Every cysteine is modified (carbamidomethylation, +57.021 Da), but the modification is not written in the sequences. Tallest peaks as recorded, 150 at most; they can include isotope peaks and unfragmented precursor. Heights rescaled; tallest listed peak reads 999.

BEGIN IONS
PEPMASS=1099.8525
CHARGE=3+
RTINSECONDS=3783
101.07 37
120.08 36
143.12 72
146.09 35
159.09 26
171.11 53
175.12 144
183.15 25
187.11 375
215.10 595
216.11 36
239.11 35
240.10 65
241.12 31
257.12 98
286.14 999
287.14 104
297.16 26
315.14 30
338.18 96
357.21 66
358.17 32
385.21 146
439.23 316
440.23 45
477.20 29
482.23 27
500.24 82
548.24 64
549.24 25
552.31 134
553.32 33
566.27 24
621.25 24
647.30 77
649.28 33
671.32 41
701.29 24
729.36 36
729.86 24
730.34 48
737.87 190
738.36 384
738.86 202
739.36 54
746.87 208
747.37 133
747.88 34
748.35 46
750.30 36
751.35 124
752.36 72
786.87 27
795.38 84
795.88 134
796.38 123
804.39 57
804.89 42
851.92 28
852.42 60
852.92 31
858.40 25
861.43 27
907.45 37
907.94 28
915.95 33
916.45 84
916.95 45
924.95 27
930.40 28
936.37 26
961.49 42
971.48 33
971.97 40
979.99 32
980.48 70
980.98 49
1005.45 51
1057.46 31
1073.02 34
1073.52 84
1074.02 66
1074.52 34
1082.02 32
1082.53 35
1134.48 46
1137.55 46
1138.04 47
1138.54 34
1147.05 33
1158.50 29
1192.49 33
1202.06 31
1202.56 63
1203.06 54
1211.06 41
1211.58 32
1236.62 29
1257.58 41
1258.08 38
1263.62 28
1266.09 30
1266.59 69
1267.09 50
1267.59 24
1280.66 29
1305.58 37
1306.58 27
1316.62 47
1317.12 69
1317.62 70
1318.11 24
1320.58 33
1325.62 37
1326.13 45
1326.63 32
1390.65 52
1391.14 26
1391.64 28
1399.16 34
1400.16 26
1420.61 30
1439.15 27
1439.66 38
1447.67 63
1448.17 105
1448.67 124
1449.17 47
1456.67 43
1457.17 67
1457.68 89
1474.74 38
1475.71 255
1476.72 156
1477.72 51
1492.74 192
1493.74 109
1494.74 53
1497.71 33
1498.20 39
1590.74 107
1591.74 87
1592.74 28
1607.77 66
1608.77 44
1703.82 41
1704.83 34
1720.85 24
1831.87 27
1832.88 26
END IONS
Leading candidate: DVAVDFTQEEWQQLDPEQKITYRDVML via the M+1 peak (prob. 40%); DVAVDFTQEEWQQ(+0.98)LDPEQKITYRDVML (prob. 20%); DVAVDFTQEEWQQLDPEQ(+0.98)KITYRDVML (prob. 15%); DVAVDFTQEEWQ(+0.98)QLDPEQKITYRDVML (prob. 15%)
Taxon: Homo sapiens
Peak assignments for the first candidate:
101.07  immonium Q
120.08  immonium F
143.12  int(VA-28)
159.09  immonium W
171.11  int(VA)
187.11  a2
215.10  b2
216.11  b2 iso1
257.12  int(QQ)
286.14  b3
287.14  b3 iso1
315.14  int(WQ)
357.21  a4
385.21  b4
482.23  b5-18
500.24  b5
647.30  b6
730.34  b7-18
748.35  b7
858.40  b8-18
1005.45  b9
1266.59  y20-17^2
1267.09  y20-17^2 iso1
1267.59  y20-17^2 iso2
1320.58  b11
1390.65  y22-17^2
1497.71  y24-17^2
1498.20  y24-17^2 iso1

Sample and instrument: The analysed material came from Homo sapiens. Sample details: strain: U2OS; material: cells; method: Q Exactive HF; fraction: F2. How were the ions fragmented? By HCD.